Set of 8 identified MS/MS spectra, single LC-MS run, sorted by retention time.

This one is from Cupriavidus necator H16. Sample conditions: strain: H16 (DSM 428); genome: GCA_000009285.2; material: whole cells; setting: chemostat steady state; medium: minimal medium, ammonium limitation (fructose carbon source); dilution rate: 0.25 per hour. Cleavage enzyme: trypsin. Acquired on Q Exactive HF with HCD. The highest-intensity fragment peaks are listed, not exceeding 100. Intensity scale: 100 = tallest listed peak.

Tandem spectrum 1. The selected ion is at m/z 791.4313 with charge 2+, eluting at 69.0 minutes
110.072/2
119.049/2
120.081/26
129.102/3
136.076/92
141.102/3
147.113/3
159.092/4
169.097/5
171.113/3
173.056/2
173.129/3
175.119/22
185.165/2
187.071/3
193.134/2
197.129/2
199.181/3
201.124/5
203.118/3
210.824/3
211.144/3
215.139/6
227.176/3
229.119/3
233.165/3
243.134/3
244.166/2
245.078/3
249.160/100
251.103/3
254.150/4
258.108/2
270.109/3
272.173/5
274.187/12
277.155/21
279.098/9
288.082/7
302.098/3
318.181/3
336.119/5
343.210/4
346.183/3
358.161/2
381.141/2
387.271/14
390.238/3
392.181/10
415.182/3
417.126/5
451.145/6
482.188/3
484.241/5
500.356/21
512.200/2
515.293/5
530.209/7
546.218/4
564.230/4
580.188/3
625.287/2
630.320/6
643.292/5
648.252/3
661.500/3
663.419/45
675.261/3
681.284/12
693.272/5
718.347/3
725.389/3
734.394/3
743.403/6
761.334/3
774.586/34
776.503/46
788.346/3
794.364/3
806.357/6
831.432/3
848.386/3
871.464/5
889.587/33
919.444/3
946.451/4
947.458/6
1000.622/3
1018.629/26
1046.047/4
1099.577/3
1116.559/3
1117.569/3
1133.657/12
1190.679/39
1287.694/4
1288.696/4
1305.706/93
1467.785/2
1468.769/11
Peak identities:
y1 175.119
y2 274.187
y3 387.271
y4 500.356
y5 663.419
y6 776.503
y7 889.587
y8 1018.629
y9 1133.657
y10 1190.679
y11 1305.706
y12 1468.769
b2 277.155
b3 392.181
b5 564.230
b6 693.272
b7 806.357
b8 919.444
y8-H2O 1000.622
y11-H2O 1287.694
b5-H2O 546.218
b6-H2O 675.261
b7-H2O 788.346
a2 249.160
N[+0.9840]G internal 173.056
LL-CO internal 199.181
EL-CO internal 215.139
LL internal 227.176
EL internal 243.134
DE internal 245.078
YN[+0.9840]-CO internal 251.103
YN[+0.9840] internal 279.098
N[+0.9840]GD internal 288.082
GDE internal 302.098
YN[+0.9840]G internal 336.119
DEL internal 358.161
LLY internal 390.238
GDEL internal 415.182
N[+0.9840]GDE internal 417.126
YN[+0.9840]GD internal 451.145
imm. Y 136.076
y11-H2O M+1 1288.696
Rank 1: LYN[+0.9840]GDELLYLIVR
Estimated confidence: 99%
Monoisotopic mass: 1580.8450 Da
Bonds covered: 12 of 12
Protein match: Phosphoglucosamine mutase (glmM, Q0K8Y7)

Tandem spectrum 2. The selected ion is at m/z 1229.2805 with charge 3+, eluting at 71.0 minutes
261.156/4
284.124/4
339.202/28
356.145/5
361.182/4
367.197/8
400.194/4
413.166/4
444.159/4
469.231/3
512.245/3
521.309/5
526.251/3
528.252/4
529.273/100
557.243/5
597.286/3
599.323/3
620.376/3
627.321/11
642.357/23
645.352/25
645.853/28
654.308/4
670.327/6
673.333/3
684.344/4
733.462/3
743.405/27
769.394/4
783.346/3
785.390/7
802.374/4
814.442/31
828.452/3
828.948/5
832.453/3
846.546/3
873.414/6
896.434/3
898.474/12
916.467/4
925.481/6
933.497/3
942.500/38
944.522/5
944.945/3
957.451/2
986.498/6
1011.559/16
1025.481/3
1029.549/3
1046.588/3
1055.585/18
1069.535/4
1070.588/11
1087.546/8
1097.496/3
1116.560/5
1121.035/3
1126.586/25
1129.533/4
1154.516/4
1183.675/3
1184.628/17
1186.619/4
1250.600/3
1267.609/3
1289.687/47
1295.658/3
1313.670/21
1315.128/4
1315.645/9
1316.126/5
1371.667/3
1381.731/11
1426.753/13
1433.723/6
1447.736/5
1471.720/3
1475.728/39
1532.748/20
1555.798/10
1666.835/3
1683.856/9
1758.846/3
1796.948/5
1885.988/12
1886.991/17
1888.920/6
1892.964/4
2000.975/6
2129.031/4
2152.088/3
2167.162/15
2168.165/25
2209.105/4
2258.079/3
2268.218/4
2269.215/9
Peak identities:
y3 361.182
y5 529.273
y6 642.357
y7 743.405
y8 814.442
y9 942.500
y10 1055.585
y11 1184.628
y12 1313.670
y13 1426.753
y14 1555.798
y15 1683.856
y16 1796.948
y19 2152.088
y20 2209.105
b3 400.194
b4 528.252
b5 627.321
b6 684.344
b7 785.390
b8 898.474
b9 1011.559
b10 1126.586
b12 1475.728
b13 1532.748
b15 1758.846
b17 2000.975
b18 2129.031
b19 2258.079
b19++ 1129.533
b21++ 1250.600
b22++ 1315.128
b23++ 1371.667
y5-NH3 512.245
y9-NH3 925.481
y12-H2O 1295.658
y14-H2O++ 769.394
y15-NH3 1666.835
b19-NH3++ 1121.035
a5 599.323
a12 1447.736
GPE internal 284.124
PEE internal 356.145
GPEE internal 413.166
PEEL internal 469.231
PEELQ internal 597.286
Rank 1: RQDQVGTLLDYWGPEELQELEEIQATLPAEGR as its M+2 isotope
Estimated confidence: 99%
Monoisotopic mass: 3682.8115 Da
Bonds covered: 24 of 31
Protein match: Hsp70 family protein (H16_A1624, Q0KB65)

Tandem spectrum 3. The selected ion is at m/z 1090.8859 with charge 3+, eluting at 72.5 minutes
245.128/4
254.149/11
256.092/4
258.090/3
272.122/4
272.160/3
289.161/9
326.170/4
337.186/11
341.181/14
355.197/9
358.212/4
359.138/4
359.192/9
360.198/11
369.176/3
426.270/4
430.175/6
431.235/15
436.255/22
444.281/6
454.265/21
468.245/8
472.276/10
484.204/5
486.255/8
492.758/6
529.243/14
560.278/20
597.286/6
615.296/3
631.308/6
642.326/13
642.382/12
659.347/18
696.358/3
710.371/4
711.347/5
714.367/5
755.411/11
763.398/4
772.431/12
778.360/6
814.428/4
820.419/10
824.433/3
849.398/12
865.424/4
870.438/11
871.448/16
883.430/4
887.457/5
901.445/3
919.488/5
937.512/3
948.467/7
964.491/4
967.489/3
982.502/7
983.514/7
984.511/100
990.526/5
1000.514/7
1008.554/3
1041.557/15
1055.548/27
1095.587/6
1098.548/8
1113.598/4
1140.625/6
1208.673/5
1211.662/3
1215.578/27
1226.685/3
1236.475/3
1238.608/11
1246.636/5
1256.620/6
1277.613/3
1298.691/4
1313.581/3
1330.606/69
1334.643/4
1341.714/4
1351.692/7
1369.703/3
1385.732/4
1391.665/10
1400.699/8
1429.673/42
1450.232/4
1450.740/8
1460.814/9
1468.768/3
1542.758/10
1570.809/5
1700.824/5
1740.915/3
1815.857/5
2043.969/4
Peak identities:
y2 289.161
y3 360.198
y4 431.235
y5 560.278
y6 659.347
y7 772.431
y8 887.457
y9 984.511
y9++ 492.758
y10 1055.548
y11 1215.578
y12 1330.606
y13 1429.673
y14 1542.758
y16 1700.824
y17 1815.857
y19 2043.969
b3 272.160
b4 359.192
b5 472.276
b9 901.445
b10 1000.514
b11 1113.598
b12 1226.685
b13 1341.714
y6-NH3 642.326
y7-NH3 755.411
y8-NH3 870.438
y9-NH3 967.489
y12-NH3 1313.581
b3-H2O 254.149
b4-H2O 341.181
b5-H2O 454.265
b7-H2O 711.347
b9-H2O 883.430
b10-H2O 982.502
b11-H2O 1095.587
b12-H2O 1208.673
a5 444.281
PC[+57.0215] internal 258.090
EAA internal 272.122
PDI internal 326.170
PC[+57.0215]T internal 359.138
PC[+57.0215]TA internal 430.175
PC[+57.0215]TAV internal 529.243
y8-NH3 M+1 871.448
b10-H2O M+1 983.514
Rank 1: ATVSLPC[+57.0215]TAVLIDLDGTLVDC[+57.0215]APDIVEAANR as its M+1 isotope
Estimated confidence: 99%
Monoisotopic mass: 3268.6319 Da
Bonds covered: 23 of 30
Protein match: Phosphoglycolate phosphatase, plasmid (cbbZP, P40853)

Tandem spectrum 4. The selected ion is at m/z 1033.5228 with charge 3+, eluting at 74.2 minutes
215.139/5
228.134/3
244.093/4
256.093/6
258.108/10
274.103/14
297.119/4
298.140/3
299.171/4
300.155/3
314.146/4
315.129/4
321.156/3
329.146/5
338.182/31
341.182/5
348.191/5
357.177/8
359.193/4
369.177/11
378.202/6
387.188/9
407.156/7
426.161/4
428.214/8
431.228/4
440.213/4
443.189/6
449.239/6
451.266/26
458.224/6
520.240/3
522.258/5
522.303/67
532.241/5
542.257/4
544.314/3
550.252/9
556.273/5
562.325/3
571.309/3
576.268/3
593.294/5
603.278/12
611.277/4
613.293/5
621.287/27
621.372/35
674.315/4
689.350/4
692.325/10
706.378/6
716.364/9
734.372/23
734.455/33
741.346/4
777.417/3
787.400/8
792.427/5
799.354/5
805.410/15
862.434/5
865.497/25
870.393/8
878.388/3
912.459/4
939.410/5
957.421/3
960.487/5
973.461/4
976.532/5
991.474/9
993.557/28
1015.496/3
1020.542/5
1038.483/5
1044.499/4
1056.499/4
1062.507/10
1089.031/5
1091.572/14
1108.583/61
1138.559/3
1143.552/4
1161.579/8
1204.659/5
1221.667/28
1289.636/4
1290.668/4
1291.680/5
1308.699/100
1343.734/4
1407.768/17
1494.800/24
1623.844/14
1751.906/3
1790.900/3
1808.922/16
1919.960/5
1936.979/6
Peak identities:
y2 338.182
y3 451.266
y4 522.303
y5 621.372
y6 734.455
y7 865.497
y8 993.557
y9 1108.583
y10 1221.667
y11 1308.699
y12 1407.768
y13 1494.800
y14 1623.844
y15 1751.906
y16 1808.922
y17 1936.979
b3 274.103
b4 387.188
b5 550.252
b6 621.287
b7 734.372
b8 805.410
b9 862.434
b10 991.474
b11 1062.507
b12 1161.579
b13 1289.636
y2-NH3 321.156
y8-NH3 976.532
y11-NH3 1291.680
y16-H2O 1790.900
y17-NH3 1919.960
y17-NH3++ 960.487
y21-NH3++ 1138.559
b3-H2O 256.093
b4-H2O 369.177
b5-H2O 532.241
b6-H2O 603.278
b7-H2O 716.364
b8-H2O 787.400
b10-H2O 973.461
b11-H2O 1044.499
a4 359.193
a5 522.258
a6 593.294
a7 706.378
a8 777.417
TL internal 215.139
VQ internal 228.134
DQ internal 244.093
QE internal 258.108
GQE-H2O internal 297.119
AVQ internal 299.171
EAV internal 300.155
QGQ internal 314.146
GQE internal 315.129
AGEA internal 329.146
LYA internal 348.191
LDQ internal 357.177
TLY internal 378.202
EAVQ internal 428.214
QGQE internal 443.189
TLYA internal 449.239
Rank 1: GDTLYAIAGEAVQGQESVSLDQMLVALYR as its M+1 isotope
Estimated confidence: 99%
Monoisotopic mass: 3096.5438 Da
Bonds covered: 25 of 28
Protein match: Pilus assembly protein FimV (fimV, Q0K8H2)

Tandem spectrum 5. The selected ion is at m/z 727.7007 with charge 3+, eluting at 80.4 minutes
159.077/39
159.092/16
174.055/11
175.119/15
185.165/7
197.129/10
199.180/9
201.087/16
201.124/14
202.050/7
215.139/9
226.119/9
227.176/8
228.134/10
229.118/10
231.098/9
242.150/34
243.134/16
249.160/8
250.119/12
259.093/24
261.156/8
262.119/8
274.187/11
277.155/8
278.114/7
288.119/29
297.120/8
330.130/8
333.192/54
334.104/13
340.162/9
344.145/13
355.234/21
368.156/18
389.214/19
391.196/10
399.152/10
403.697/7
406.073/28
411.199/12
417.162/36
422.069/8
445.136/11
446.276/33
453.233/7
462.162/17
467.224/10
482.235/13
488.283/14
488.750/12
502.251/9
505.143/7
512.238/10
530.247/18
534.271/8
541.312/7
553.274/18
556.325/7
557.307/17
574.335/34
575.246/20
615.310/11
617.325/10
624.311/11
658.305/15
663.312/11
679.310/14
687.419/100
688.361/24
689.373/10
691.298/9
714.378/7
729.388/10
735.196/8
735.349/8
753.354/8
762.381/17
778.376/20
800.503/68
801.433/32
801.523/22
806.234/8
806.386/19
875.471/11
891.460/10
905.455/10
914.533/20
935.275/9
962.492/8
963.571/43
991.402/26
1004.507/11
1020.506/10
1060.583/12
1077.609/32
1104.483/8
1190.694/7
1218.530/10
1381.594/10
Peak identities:
y2 333.192
y3 446.276
y4 574.335
y5 687.419
y6 800.503
y7 963.571
y8 1077.609
y9 1190.694
b2 159.077
b3 288.119
b4 417.162
b5 530.247
b6 658.305
b8 991.402
b9 1104.483
b10 1218.530
b11 1381.594
y4-H2O 556.325
y4-NH3 557.307
y8-NH3 1060.583
b4-H2O 399.152
b5-H2O 512.238
a5 502.251
AEE internal 330.130
LLQ internal 355.234
LNY internal 391.196
QW[+31.9898]D internal 462.162
LQLW internal 541.312
LQW[+31.9898]D internal 575.246
imm. W 159.092
Rank 1: SAEELQW[+31.9898]DLNYLLQLWK
Estimated confidence: 90%
Monoisotopic mass: 2180.0790 Da
Bonds covered: 13 of 16
Protein match: Ribonuclease E (cafA2, Q0K8K8)

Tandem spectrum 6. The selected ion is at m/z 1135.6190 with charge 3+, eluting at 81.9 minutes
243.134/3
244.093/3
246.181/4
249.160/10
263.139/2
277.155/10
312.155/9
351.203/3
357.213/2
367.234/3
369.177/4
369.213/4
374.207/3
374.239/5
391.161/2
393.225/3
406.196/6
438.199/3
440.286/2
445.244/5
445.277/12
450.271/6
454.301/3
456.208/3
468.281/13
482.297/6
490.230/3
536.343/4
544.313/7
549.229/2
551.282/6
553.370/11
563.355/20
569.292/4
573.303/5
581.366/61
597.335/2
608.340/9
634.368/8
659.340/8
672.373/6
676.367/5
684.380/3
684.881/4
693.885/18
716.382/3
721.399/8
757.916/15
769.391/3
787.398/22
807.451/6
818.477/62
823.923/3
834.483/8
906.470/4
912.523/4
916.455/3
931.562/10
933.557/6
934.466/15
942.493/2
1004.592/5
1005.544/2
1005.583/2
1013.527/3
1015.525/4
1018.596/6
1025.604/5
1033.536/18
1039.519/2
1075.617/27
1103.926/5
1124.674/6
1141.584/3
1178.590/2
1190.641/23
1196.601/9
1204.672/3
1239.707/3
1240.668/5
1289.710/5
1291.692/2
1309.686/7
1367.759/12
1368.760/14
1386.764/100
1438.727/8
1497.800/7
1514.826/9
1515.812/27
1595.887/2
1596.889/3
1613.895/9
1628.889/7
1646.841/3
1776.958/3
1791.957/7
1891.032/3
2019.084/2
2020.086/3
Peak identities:
y2 246.181
y3 374.239
y4 445.277
y5 608.340
y7 818.477
y8 931.562
y9 1018.596
y10 1075.617
y11 1190.641
y12 1289.710
y13 1386.764
y13++ 693.885
y14 1515.812
y15 1628.889
y16 1791.957
y17 1891.032
b4 369.213
b5 482.297
b6 581.366
b9 912.523
b10 1025.604
b11 1124.674
b12 1239.707
b13 1367.759
b14 1514.826
b15 1613.895
b16 1776.958
b18 2019.084
y3-NH3 357.213
y13-H2O 1368.760
y13-H2O++ 684.881
y18-H2O 2020.086
b4-H2O 351.203
b6-H2O 563.355
b14-NH3 1497.800
a5 454.301
a6 553.370
LE internal 243.134
N[+0.9840]Q internal 244.093
YL-CO internal 249.160
VY internal 263.139
YL internal 277.155
PVD internal 312.155
GPLV internal 367.234
PVDG internal 369.177
PLY internal 374.207
N[+0.9840]QF internal 391.161
YLE internal 406.196
PSFL internal 445.244
PVDGS internal 456.208
VN[+0.9840]QF internal 490.230
PSFLV internal 544.313
PVDGSL internal 569.292
PLYAQ internal 573.303
PSFLVN[+0.9840] internal 659.340
PLYAQV internal 672.373
Rank 1: LTGPLVPSFLVN[+0.9840]QFVYLEPVDGSLPLYAQVK
Estimated confidence: 98%
Monoisotopic mass: 3403.8319 Da
Bonds covered: 23 of 30
Protein match: PhoH family protein (H16_A2270, Q0K9F4)

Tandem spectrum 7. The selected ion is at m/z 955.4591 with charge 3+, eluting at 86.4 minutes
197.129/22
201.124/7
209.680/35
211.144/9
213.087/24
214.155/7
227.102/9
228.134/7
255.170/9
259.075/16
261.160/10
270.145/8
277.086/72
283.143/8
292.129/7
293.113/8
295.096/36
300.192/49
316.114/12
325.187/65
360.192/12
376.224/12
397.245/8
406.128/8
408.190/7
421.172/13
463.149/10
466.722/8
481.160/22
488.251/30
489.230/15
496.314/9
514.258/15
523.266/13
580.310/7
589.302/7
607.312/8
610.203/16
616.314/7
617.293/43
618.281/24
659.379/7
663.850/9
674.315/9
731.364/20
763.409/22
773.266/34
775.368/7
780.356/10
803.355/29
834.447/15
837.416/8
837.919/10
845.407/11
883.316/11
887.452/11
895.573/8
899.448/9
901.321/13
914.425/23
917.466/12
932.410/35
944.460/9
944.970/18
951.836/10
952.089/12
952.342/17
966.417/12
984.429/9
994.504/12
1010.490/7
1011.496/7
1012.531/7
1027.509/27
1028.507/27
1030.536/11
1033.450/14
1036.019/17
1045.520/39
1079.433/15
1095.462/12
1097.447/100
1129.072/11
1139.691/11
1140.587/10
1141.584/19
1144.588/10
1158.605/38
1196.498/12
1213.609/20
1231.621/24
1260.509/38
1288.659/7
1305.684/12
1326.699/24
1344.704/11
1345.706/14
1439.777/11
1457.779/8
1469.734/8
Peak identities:
y2 295.096
y4 481.160
y5 610.203
y6 773.266
y7 901.321
y9 1097.447
y10 1260.509
b3 300.192
b4 397.245
b5 496.314
b6 659.379
b8 917.466
b9 1030.536
b10 1144.588
b11 1231.621
b12 1344.704
b13 1457.779
y2-H2O 277.086
y3-H2O 406.128
y4-H2O 463.149
y7-H2O 883.316
y9-CH4SO 1033.450
y9-H2O 1079.433
b8-H2O 899.448
b9-H2O 1012.531
b11-H2O 1213.609
b12-H2O 1326.699
b13-H2O 1439.777
EGE internal 316.114
PVQ internal 325.187
PVY internal 360.192
FYP internal 408.190
QYE internal 421.172
YPVQ internal 488.251
PVQYE internal 617.293
PVYEE internal 618.281
PVQYEG internal 674.315
PVYEEL internal 731.364
b12 M+1 1345.706
Rank 1: SVLPVYEELNSLLFYPVQYEGEEM[+15.9949]
Estimated confidence: 99%
Monoisotopic mass: 2863.3514 Da
Bonds covered: 17 of 23
Termini: one end was not made by the enzyme

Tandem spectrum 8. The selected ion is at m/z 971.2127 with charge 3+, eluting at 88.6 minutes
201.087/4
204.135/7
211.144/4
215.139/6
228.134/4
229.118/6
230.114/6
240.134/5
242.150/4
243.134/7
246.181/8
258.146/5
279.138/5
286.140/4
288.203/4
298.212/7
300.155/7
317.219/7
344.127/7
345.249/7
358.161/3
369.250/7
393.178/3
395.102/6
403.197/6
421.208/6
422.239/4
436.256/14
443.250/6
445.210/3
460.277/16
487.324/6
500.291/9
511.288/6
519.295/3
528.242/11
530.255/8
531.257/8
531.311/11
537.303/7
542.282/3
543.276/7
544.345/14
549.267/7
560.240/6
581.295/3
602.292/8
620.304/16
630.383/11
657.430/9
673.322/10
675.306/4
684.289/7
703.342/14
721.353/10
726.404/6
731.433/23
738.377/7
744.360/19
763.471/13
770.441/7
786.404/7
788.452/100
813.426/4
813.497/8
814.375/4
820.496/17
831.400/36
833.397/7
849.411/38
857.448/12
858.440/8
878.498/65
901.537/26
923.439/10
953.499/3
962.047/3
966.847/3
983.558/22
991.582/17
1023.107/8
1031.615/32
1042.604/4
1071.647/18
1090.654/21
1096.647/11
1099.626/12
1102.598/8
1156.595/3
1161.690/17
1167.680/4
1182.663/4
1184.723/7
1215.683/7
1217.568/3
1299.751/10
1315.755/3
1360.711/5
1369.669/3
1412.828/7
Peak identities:
y2 246.181
y3 345.249
y4 460.277
y5 531.311
y6 630.383
y7 731.433
y8 788.452
y9 901.537
y11 1071.647
y12 1184.723
y13 1299.751
y14 1412.828
y15++ 763.471
y20++ 1031.615
b4 421.208
b5 549.267
b6 620.304
b7 721.353
b8 849.411
b11 1156.595
y4-NH3 443.250
y8-H2O 770.441
y20-NH3++ 1023.107
b4-H2O 403.197
b5-H2O 531.257
b6-H2O 602.292
b7-H2O 703.342
b8-H2O 831.400
PL internal 211.144
TL internal 215.139
LD internal 229.118
TQ internal 230.114
GTV-H2O internal 240.134
LQ internal 242.150
GTV internal 258.146
VAD internal 286.140
YTQ internal 393.178
QPPL internal 436.256
PPLQT internal 537.303
Rank 1: GVYTQATQPPLQTLLDLVALGTVADVVK as its M+1 isotope
Estimated confidence: 98%
Monoisotopic mass: 2909.6114 Da
Bonds covered: 19 of 27
Protein match: Single-stranded-DNA-specific exonuclease RecJ (cJ, Q0KCF9)